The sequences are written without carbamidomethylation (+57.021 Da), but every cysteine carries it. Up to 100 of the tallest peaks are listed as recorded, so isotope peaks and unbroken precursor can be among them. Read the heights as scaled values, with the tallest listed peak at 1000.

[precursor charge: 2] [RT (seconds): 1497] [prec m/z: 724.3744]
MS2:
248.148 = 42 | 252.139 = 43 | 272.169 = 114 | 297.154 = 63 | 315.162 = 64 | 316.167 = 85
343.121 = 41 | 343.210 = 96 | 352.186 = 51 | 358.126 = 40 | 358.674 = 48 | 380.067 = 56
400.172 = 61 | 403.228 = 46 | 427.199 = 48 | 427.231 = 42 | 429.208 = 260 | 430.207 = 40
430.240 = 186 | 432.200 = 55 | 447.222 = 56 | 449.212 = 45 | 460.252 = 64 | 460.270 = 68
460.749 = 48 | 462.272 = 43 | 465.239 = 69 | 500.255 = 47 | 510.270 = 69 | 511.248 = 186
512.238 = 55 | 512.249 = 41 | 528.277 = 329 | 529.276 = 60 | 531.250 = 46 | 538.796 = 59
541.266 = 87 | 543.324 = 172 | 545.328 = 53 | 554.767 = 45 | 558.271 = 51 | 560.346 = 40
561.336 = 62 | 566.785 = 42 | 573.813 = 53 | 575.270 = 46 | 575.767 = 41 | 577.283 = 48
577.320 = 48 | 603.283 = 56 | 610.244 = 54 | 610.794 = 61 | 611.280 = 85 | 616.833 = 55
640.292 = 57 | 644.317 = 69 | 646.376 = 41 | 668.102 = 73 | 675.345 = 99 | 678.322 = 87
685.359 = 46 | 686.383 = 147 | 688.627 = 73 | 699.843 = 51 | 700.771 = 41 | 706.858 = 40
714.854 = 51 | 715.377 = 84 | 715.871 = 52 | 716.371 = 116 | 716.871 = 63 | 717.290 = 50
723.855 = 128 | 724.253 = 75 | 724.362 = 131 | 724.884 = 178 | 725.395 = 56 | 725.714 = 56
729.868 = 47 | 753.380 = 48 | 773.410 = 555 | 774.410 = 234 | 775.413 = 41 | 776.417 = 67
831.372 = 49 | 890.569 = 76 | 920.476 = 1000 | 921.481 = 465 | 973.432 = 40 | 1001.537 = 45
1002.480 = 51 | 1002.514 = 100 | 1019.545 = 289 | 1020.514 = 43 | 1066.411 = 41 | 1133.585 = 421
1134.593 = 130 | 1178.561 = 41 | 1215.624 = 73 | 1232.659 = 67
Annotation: 272.17 -> y2 | 343.21 -> y3 | 430.24 -> y4 | 543.32 -> y5 | 686.38 -> y6 | 773.41 -> y7 | 920.48 -> y8 | 1019.55 -> y9 | 510.27 -> y9++ | 1133.59 -> y10 | 1232.66 -> y11 | 616.83 -> y11++ | 315.16 -> b3 | 429.21 -> b4 | 528.28 -> b5 | 675.35 -> b6 | 1001.54 -> y9-H2O | 1002.51 -> y9-NH3 | 1215.62 -> y11-NH3 | 297.15 -> b3-H2O | 511.25 -> b5-NH3 | 715.38 -> prec-H2O++ | 427.23 -> NVNV internal | 460.25 -> VNVF internal | 512.25 -> b5-NH3 13C | 529.28 -> b5 13C | 774.41 -> y7 13C | 775.41 -> y7 13C2 | 921.48 -> y8 13C | 1134.59 -> y10 13C
Peptide: TNVNVFSE[Methyl]LSAPR
Probability correct: 90%
Modifications: methylation on E8; Elemental formula: C63H102N18O21; Theoretical neutral mass: 1446.7467 Da; Error: -8.6 ppm; Explained intensity: 58%; Bonds covered: 10 of 12; Species: Homo sapiens; Stretches of unproven order: T1-N2, P12-R13

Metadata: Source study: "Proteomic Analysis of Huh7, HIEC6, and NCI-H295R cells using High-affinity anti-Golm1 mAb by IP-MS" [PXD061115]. Organism(s): Homo sapiens. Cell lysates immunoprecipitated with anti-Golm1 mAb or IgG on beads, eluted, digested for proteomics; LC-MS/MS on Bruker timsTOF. Conditions of this sample: strain: HIEC-6; treatment: control IgG pull-down; extract: immunoprecipitation. The enzyme used for digestion was trypsin. Acquisition was done on Bruker Daltonics timsTOF series.